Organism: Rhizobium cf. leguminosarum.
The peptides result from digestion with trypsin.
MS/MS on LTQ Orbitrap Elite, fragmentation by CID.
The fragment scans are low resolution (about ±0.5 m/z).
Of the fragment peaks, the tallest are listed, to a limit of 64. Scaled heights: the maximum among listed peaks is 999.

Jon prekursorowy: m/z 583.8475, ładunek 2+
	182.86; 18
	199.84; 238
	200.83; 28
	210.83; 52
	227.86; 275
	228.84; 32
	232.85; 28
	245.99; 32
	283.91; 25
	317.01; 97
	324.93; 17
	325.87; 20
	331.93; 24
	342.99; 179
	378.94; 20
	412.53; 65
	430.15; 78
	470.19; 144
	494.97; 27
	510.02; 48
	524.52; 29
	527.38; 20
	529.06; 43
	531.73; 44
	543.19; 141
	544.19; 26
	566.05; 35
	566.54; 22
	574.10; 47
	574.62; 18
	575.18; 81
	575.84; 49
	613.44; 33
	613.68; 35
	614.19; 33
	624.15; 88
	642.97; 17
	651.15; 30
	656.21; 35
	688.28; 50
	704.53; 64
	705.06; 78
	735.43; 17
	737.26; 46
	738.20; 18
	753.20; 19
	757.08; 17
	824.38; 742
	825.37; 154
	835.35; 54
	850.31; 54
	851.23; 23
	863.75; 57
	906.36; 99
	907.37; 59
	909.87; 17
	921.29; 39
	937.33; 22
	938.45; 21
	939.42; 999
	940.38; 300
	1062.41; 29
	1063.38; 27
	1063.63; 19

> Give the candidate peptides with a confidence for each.
NIDPAILIAAR
Estimated confidence: almost certain

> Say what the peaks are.
199.84 is a2, 227.86 is b2, 245.99 is y2, 317.01 is y3, 342.99 is b3, 430.15 is y4, 470.19 is y9^2, 543.19 is y5, 544.19 is y5 isotope, 624.15 is b6, 656.21 is y6, 737.26 is b7, 738.20 is b7 isotope, 824.38 is y8, 825.37 is y8 isotope, 850.31 is b8, 851.23 is b8 isotope, 921.29 is b9, 939.42 is y9, 940.38 is y9 isotope

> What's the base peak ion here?
The signal at m/z 939.42 is annotated y9: the last 9 residues (DPAILIAAR), charge 1+.